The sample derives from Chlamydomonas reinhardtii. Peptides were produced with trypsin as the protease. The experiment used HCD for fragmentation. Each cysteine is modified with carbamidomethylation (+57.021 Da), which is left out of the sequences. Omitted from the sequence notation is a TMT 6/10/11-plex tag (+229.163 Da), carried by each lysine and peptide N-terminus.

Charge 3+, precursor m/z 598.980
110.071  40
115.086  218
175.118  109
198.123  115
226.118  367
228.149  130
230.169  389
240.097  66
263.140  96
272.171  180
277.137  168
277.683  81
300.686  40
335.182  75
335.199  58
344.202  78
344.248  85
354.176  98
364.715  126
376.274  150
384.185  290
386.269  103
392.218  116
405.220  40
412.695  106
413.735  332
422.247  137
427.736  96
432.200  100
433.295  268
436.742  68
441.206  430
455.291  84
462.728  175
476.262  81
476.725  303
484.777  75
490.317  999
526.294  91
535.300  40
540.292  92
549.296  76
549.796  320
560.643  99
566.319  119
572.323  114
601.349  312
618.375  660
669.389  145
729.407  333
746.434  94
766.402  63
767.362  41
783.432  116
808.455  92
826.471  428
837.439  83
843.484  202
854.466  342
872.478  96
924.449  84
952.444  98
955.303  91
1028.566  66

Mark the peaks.
198.12 [PQ-28 internal], 226.12 [PQ internal], 228.15 [b2-98(2+)], 230.17 [cleaved tag], 277.14 [b2(2+)], 277.68 [b3-98(2+)], 335.20 [b4-98(2+)], 354.18 [PQQ internal], 376.27 [y1], 384.19 [b4(2+)], 386.27 [b1], 392.22 [b6-98(2+)], 412.70 [b5(2+)], 413.74 [y6-17(2+)], 422.25 [y6(2+)], 427.74 [b7-98(2+)], 432.20 [b6-18(2+)], 433.30 [y2], 441.21 [b6(2+)], 455.29 [b2-98], 476.26 [b8-98(2+)], 476.73 [b7(2+)], 490.32 [y3], 540.29 [b9-98(2+)], 566.32 [p-98(3+)], 601.35 [y4-17], 618.38 [y4], 669.39 [b4-98], 729.41 [y5-17], 746.43 [y5], 767.36 [b4], 783.43 [b6-98], 843.48 [y6], 854.47 [b7-98], 924.45 [a7], 952.44 [b7], 1028.57 [y9]

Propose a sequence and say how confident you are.
* RS[+79.9663]VDGGAPQQGGK (0.99)